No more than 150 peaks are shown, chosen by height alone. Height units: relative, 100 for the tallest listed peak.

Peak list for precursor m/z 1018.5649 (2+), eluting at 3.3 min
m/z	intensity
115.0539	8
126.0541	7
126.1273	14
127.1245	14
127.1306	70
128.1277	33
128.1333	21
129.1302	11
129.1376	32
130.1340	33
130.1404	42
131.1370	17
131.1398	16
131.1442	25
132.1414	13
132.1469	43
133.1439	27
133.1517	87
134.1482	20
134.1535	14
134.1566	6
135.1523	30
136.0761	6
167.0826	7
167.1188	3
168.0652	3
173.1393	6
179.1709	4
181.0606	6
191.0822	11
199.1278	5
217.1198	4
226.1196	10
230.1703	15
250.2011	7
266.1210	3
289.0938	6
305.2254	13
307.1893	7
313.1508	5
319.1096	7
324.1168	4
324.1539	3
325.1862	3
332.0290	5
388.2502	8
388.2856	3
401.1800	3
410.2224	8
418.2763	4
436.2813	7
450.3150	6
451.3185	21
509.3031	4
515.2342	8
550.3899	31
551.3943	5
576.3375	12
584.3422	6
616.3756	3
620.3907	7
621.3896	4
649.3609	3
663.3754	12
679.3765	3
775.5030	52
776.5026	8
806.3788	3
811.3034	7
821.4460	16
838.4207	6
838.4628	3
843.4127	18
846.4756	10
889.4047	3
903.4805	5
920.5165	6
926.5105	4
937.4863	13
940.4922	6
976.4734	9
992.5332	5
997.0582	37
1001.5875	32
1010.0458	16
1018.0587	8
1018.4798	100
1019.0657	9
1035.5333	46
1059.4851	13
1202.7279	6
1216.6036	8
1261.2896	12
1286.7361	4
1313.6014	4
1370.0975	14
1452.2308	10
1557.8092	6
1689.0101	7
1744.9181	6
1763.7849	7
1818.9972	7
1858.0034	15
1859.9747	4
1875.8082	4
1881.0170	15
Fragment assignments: 451.3185 -> y_1+ +K[TMTpro], 550.3899 -> y_2+ +V, 775.5030 -> y_4+ +PQ, 1001.5875 -> y_6+ +PE, 1286.7361 -> y_9+ +AVD, 576.3375 -> b_2+ +[TMTpro]-NR[Deamidated], 663.3754 -> b_3+ +S, 821.4460 -> b_5+ +SA, 920.5165 -> b_6+ +V, 1035.5333 -> b_7+ +D, 903.4805 -> b_6-NH3+, 1010.0458 -> p-NH3++, 324.1539 -> int PEP, 325.1862 -> int PQV, 126.1273 -> reporter ion, 127.1245 -> reporter ion, 127.1306 -> reporter ion, 128.1277 -> reporter ion, 128.1333 -> reporter ion, 129.1302 -> reporter ion, 129.1376 -> reporter ion, 130.1340 -> reporter ion, 130.1404 -> reporter ion, 131.1370 -> reporter ion, 131.1398 -> reporter ion, 131.1442 -> reporter ion, 132.1414 -> reporter ion, 132.1469 -> reporter ion, 133.1439 -> reporter ion, 133.1517 -> reporter ion, 134.1482 -> reporter ion, 134.1535 -> reporter ion, 134.1566 -> reporter ion, 135.1523 -> reporter ion, 551.3943 -> y_2+ M+1, 776.5026 -> y_4+ M+1
First choice: [TMTpro]-NR[Deamidated]SSAVDPEPQVK[TMTpro] (confident)
Modifications: a TMTpro tag on the N-terminus, citrullination on R2 and a TMTpro tag on K13 | Formula: C75[13C]14H148N20[15N]4O29 | Monoisotopic mass: 2035.1195 Da | Matched intensity: 58% | Cleavages seen: 9 of 12 | Protein match: Heterochromatin protein 1-binding protein 3 (HP1BP3, Q5SSJ5) | Taxon: Homo sapiens | Precursor neutral mass: 2035.115 Da

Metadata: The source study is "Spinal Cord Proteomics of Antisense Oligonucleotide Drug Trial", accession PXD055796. Sample: Homo sapiens. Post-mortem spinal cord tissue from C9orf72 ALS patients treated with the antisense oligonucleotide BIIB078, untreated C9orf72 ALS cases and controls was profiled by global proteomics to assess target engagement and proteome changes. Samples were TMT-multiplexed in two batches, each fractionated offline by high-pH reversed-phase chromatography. Recorded for this sample: run type: fraction series; material: spinal cord tissue; extract: high-pH reversed-phase peptide fraction; fraction: 56. The peptides result from digestion with trypsin. Instrument: Orbitrap Astral (fragmentation by HCD).